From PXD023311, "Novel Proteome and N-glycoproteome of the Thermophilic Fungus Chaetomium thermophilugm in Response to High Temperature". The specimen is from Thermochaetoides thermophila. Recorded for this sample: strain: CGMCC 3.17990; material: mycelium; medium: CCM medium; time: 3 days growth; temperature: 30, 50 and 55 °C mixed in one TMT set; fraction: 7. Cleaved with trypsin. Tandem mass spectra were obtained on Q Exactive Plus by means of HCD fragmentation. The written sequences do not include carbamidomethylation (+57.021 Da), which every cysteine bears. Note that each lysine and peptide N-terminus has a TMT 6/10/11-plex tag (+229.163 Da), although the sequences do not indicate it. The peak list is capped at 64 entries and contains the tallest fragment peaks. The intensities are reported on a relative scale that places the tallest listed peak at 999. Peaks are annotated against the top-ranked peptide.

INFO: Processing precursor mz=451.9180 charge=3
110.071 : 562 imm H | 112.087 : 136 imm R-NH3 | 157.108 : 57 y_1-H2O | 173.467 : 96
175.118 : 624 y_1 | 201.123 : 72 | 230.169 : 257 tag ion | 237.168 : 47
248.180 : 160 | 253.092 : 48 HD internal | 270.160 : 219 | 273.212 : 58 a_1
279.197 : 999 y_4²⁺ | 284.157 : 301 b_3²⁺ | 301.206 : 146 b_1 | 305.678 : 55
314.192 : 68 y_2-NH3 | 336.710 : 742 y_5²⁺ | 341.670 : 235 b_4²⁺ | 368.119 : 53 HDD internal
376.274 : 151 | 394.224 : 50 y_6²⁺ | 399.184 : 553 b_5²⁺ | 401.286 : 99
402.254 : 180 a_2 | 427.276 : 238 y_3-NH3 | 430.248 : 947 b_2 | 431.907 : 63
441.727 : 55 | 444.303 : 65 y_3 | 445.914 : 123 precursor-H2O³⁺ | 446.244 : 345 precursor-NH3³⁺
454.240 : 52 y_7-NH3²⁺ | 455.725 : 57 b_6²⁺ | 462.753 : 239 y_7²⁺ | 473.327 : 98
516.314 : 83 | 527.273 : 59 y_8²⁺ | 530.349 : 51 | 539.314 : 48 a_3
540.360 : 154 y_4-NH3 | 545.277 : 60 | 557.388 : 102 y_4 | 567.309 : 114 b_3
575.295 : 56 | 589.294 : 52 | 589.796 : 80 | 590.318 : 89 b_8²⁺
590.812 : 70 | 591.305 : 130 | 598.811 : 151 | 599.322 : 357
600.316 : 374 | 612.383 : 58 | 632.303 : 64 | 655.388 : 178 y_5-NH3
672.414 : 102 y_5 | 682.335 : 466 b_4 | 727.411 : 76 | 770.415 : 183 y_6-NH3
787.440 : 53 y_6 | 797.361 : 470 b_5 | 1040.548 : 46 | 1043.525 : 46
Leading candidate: AEHDDLLRR, 99%
Modified residues: only the fixed ones | Elemental formula: C54[13C]4H97N18[15N]O18 | Calculated monoisotopic mass: 1352.7364 Da | Backbone bonds with an ion: 7 of 8 | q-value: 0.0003 | Protein's organism: Chaetomium thermophilum